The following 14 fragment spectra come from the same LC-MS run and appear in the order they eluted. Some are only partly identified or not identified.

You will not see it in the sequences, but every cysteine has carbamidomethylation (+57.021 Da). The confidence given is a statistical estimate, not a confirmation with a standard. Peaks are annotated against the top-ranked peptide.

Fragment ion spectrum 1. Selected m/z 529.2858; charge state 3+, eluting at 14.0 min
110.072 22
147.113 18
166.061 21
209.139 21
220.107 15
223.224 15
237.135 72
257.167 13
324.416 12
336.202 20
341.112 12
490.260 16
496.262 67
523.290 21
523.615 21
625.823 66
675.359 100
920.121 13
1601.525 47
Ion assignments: no assignments
Call: no confident match

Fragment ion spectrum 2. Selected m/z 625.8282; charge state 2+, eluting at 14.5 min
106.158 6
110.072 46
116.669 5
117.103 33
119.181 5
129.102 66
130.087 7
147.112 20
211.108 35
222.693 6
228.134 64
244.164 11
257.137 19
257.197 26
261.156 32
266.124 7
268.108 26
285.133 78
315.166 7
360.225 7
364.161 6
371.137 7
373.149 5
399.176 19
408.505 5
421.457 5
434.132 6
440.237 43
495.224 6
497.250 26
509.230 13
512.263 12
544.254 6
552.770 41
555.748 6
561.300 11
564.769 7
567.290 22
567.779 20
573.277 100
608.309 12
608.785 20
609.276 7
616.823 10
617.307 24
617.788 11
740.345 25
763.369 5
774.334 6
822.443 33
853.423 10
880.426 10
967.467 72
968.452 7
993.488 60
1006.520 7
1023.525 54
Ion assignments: imm(H) at 110.072 | y1-H2O at 129.102 | y1-NH3 at 130.087 | y1 at 147.112 | b2-NH3 at 211.108 | b2 at 228.134 | y2 at 261.156 | b3 at 315.166 | y3 at 360.225 | int PEH at 364.161 | b5-NH3 at 509.230 | y9²⁺ at 512.263 | b10-NH3²⁺ at 544.254 | b10²⁺ at 552.770 | y10-H2O²⁺ at 567.290 | y10-NH3²⁺ at 567.779 | precursor-H2O²⁺ at 616.823 | precursor-NH3²⁺ at 617.307 | y7 at 822.443 | y9 at 1023.525
Call: VQSNPEHVVNK [very likely, 85%]
Chemical formula: C53H87N17O18
Backbone bonds with an ion: 6 of 10
Residues the ladder does not order: V1-Q2, P5-V8
Looks chimeric with: FHNLNADHQR/2 at m/z 626.30, with b2 at 285.133 | b3 at 399.176 | y3 at 440.237 | y6 at 740.345 | y7 at 853.423 | y8 at 967.467

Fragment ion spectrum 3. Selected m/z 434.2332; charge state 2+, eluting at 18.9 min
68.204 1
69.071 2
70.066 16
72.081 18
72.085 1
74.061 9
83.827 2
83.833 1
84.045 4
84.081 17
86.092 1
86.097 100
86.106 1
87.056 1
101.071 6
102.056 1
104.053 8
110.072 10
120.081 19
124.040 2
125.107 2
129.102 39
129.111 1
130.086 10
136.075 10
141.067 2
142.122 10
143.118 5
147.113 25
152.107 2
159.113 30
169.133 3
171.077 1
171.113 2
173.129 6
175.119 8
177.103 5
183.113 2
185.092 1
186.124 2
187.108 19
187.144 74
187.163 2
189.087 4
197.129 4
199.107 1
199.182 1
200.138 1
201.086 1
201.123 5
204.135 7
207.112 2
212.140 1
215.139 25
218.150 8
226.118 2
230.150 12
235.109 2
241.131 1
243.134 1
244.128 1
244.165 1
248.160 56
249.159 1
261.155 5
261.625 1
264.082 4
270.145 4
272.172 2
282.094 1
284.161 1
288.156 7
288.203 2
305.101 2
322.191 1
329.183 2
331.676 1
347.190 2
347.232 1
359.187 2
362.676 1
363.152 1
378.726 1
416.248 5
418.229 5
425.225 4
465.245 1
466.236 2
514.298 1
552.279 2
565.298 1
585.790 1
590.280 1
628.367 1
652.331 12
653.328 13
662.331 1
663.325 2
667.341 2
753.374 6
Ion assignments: a1 at 74.061 | imm(K-NH3) at 84.081 | imm(L/I) at 86.097 | imm(N) at 87.056 | imm(F) at 120.081 | y1-H2O at 129.102 | y1-NH3 at 130.086 | y1 at 147.113 | int TS-H2O at 171.077 | a2 at 187.144 | int TS at 189.087 | b2-H2O at 197.129 | b2 at 215.139 | y2-NH3 at 244.128 | y2 at 261.155 | precursor-H2O²⁺ at 425.225 | y4 at 465.245 | y5 at 552.279 | y6 at 653.328
Call: TLTSGFNK [likely, 75%]

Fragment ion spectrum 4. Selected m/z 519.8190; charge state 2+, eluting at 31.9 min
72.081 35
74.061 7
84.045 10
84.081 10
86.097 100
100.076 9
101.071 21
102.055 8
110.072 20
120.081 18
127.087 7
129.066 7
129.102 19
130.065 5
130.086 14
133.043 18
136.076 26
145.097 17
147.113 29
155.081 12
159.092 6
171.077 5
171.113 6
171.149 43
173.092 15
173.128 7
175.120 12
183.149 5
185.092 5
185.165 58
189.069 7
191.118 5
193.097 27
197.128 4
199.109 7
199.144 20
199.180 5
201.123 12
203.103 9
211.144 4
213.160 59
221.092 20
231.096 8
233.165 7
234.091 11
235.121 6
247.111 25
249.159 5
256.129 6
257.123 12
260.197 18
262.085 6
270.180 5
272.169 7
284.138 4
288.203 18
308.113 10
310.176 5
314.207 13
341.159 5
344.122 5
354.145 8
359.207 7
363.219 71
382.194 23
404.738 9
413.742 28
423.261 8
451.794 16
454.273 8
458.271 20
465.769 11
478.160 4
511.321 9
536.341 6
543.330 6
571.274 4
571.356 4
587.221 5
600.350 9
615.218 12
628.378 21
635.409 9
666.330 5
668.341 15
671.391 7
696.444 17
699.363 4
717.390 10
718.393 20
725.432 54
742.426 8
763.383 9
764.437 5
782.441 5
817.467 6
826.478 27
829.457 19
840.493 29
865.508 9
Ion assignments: imm(V) at 72.081 | imm(T) at 74.061 | imm(L/I) at 86.097 | a2 at 171.149 | y1 at 175.120 | b2 at 199.144 | y2 at 288.203 | y6 at 696.444 | y8 at 840.493
Call: VVGSPTPLLR [toss-up, 45%]

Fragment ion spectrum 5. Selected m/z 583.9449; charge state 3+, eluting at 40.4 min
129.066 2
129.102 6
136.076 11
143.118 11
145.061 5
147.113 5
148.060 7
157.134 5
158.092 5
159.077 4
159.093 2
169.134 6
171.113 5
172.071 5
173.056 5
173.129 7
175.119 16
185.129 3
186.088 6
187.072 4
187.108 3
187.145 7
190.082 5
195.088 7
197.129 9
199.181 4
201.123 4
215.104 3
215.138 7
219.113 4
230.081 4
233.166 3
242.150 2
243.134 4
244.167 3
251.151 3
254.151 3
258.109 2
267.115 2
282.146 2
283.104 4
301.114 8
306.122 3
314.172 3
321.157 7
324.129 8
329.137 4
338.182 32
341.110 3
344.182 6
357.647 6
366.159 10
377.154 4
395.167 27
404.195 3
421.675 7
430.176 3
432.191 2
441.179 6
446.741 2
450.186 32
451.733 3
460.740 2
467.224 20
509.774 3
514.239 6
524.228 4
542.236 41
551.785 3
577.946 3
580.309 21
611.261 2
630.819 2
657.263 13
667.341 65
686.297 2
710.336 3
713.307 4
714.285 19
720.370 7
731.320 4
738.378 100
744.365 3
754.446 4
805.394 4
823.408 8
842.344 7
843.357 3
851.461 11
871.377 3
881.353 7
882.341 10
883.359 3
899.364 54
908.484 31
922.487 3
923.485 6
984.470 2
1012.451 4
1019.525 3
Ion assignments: no assignments
Call: not identified

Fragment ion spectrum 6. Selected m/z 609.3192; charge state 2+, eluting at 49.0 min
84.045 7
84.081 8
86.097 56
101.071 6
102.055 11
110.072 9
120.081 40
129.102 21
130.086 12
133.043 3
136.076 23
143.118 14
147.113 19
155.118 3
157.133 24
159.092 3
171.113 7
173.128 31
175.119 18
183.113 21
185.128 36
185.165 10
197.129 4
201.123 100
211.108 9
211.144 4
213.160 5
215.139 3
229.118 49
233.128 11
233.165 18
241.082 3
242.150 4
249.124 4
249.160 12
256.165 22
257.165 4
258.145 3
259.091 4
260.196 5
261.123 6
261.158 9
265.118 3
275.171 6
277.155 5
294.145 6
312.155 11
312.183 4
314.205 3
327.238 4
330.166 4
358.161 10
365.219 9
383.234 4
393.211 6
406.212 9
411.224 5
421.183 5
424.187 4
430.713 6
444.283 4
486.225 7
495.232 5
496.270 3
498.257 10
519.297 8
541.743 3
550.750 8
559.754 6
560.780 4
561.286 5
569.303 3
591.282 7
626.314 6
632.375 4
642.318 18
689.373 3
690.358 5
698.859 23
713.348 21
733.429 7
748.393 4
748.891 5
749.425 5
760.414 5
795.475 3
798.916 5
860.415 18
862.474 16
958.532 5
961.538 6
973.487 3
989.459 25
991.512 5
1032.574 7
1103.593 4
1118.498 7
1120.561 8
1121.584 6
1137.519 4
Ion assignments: no assignments
Call: unassigned

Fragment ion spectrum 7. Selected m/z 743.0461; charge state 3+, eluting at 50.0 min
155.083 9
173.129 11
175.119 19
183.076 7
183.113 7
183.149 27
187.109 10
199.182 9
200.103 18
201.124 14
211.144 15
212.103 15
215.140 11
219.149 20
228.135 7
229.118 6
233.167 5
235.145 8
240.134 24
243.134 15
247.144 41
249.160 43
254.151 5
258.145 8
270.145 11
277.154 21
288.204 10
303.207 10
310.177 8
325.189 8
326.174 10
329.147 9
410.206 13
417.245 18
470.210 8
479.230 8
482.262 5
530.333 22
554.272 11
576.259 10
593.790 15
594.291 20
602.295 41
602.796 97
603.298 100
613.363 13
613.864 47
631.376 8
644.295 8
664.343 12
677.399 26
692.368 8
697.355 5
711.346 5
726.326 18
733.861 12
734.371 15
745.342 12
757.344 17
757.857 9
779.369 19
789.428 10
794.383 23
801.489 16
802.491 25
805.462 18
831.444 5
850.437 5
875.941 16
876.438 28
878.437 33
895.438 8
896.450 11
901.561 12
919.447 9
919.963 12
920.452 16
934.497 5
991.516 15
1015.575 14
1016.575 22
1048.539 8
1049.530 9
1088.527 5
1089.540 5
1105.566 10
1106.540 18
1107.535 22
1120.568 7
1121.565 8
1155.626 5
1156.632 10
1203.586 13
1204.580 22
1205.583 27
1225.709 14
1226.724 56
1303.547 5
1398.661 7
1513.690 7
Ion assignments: no assignments
Call: unknown
A peptide near this m/z would explain some peaks: KEPLDVGITEIIR/2 at m/z 741.93, with y1 at 175.119 | b2 at 258.145 | y2 at 288.204 | y4 at 530.333 | y5 at 631.376 | y7 at 801.489 | y9 at 1015.575 | y11 at 1225.709

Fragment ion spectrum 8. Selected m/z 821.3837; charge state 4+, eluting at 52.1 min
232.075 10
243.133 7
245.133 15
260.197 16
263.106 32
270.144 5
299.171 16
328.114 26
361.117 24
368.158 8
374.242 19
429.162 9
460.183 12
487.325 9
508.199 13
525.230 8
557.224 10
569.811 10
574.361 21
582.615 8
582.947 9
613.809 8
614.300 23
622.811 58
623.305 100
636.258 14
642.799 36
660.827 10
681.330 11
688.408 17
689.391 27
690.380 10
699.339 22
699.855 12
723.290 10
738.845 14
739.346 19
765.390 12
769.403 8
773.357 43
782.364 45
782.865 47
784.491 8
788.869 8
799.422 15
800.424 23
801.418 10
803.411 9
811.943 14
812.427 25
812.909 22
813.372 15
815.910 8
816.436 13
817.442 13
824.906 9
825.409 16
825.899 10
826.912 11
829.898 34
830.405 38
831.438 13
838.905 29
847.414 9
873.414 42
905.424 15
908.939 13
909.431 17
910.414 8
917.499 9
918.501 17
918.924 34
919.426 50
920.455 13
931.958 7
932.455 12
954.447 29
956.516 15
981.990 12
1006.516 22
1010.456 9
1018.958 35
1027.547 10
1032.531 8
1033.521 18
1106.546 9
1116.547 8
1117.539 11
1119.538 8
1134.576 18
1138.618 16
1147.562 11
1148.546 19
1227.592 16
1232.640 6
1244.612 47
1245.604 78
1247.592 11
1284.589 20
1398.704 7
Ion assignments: no assignments
Call: not identified

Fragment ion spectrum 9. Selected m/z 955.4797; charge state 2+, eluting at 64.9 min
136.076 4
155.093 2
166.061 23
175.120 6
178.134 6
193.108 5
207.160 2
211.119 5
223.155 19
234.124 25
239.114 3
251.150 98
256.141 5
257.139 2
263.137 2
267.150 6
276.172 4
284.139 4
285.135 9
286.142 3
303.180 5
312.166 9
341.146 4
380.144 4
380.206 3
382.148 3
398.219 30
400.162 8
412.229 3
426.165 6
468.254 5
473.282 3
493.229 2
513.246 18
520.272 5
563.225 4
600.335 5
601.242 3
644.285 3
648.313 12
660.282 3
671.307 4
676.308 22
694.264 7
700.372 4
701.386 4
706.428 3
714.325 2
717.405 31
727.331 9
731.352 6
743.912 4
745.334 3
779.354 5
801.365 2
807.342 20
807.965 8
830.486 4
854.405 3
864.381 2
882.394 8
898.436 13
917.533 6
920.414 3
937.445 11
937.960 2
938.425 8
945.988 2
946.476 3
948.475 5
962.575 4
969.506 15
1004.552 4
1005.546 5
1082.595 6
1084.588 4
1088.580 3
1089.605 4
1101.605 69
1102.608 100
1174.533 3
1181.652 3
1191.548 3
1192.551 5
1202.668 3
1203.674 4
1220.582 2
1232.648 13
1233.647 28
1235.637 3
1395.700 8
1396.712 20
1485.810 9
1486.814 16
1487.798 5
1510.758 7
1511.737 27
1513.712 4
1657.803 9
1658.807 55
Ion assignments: no assignments
Call: no confident match

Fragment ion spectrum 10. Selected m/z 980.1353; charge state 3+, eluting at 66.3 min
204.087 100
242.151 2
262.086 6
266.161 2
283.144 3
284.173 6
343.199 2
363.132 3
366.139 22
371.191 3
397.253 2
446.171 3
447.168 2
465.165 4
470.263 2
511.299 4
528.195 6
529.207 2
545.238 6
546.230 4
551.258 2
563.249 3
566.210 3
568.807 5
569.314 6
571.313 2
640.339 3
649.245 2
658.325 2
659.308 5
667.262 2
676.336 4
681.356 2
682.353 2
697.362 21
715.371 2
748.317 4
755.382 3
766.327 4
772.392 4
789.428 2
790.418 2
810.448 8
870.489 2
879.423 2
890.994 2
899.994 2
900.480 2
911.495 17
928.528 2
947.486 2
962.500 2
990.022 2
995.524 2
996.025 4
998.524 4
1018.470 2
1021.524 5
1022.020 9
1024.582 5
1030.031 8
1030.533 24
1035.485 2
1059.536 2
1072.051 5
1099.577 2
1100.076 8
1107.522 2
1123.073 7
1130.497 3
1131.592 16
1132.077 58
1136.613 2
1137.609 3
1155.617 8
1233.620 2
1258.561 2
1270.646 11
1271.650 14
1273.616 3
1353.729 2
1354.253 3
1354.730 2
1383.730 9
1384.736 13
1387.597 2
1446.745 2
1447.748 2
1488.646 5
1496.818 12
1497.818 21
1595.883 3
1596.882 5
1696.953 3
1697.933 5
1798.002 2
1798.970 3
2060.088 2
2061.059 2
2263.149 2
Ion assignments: no assignments
Call: unidentified

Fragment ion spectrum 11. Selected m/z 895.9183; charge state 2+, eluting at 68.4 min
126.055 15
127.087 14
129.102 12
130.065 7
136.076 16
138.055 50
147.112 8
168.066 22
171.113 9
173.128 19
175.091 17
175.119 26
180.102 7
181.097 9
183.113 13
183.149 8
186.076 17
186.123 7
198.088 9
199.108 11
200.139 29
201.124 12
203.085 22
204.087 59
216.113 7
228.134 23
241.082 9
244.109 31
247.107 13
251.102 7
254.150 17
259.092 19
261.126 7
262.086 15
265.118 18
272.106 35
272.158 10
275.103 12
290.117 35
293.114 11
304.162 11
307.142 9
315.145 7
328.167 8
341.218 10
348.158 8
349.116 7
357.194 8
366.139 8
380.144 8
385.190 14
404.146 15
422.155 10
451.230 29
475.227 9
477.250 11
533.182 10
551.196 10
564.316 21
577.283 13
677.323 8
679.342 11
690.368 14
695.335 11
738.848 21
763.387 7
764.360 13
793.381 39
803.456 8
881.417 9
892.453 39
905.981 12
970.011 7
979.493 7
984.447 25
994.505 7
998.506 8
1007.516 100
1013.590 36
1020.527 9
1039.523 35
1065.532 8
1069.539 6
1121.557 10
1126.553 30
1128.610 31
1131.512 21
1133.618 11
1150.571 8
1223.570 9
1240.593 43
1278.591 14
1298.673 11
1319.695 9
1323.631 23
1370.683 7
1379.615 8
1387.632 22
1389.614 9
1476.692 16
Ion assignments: no assignments
Call: none found

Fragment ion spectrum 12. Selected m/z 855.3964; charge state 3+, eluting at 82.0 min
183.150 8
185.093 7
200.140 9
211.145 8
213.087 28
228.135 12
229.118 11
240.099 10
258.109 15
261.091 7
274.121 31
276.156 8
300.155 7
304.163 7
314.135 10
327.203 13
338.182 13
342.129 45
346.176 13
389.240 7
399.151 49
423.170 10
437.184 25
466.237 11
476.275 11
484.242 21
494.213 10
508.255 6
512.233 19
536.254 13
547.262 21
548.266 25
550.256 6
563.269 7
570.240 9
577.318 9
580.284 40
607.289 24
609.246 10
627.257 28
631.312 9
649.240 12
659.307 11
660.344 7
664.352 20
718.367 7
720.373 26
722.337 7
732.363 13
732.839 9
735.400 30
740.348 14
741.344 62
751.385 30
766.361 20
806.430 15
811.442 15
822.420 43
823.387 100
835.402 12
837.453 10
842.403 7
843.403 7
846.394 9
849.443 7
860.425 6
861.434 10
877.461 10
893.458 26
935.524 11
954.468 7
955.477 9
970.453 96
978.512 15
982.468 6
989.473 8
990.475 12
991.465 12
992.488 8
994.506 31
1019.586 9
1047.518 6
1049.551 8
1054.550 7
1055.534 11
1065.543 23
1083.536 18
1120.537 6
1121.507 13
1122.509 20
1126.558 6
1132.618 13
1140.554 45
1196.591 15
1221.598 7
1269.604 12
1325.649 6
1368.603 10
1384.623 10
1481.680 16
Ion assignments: no assignments
Call: no confident match

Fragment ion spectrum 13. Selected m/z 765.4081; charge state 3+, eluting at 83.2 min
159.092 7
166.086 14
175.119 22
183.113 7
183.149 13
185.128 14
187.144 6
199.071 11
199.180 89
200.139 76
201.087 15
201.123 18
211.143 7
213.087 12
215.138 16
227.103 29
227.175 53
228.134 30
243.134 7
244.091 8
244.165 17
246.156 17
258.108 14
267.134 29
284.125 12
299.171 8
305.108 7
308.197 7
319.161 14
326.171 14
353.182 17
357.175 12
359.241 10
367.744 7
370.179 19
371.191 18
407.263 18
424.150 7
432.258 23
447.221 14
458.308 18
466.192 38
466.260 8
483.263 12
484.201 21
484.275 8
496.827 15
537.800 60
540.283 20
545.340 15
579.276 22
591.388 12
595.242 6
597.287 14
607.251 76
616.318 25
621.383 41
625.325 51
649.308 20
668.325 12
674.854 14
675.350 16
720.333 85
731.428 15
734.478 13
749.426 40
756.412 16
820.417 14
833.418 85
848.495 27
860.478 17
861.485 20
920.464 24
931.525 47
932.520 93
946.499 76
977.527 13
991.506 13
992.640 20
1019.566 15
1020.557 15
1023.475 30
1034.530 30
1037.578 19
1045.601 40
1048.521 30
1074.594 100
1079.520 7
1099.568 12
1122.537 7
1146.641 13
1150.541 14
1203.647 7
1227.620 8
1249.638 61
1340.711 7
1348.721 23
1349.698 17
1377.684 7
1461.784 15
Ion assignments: a2 at 199.180 | b2 at 227.175 | y3 at 319.161 | y4 at 447.221 | y5 at 607.251 | b11-H2O²⁺ at 616.318 | b11²⁺ at 625.325 | b12²⁺ at 674.854 | b12²⁺ 13C at 675.350 | y6 at 720.333 | y14²⁺ at 820.417 | y7 at 833.418 | y8 at 946.499 | b9 at 1020.557 | y18²⁺ at 1034.530 | b11 at 1249.638 | b12 at 1348.721 | b13 at 1461.784
Call: LLTDVLHDLNDVLLICQGDK [near certain, 99%]
Chemical formula: C100H168N26O33S
Backbone bonds with an ion: 10 of 19
Residues the ladder does not order: T3-L6, H7-L9, N10-D11, G18-K20

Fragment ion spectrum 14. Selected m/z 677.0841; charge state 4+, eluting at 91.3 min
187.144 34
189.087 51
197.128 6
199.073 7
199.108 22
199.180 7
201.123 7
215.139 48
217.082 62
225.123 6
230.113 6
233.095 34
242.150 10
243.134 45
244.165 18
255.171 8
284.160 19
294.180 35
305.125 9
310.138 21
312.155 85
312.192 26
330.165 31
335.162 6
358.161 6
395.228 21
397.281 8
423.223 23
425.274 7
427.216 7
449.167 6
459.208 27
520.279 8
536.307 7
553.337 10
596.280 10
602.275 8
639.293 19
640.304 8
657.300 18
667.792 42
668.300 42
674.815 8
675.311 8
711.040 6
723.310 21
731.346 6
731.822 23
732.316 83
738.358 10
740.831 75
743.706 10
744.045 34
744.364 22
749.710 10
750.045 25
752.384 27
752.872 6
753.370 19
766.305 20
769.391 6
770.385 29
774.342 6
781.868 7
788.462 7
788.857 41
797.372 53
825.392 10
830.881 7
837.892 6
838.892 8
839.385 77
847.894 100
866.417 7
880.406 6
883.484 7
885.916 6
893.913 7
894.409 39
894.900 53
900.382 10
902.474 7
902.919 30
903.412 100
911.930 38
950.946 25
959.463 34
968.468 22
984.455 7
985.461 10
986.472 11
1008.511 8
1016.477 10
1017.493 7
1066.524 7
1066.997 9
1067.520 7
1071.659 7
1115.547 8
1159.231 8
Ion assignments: no assignments
Call: unidentified

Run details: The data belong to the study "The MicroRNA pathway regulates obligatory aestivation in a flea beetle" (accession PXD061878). Sample source (organism): Psylliodes chrysocephalus. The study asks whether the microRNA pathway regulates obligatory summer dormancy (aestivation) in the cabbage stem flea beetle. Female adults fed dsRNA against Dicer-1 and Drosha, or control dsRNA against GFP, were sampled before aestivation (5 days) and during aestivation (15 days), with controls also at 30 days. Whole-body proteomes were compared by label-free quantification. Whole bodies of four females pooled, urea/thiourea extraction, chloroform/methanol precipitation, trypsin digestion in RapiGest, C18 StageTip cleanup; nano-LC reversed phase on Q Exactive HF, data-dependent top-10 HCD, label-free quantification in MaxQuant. Sample conditions: material: whole body, adult females (pool of 4). The digesting enzyme was trypsin. MS2 fragmentation method: HCD.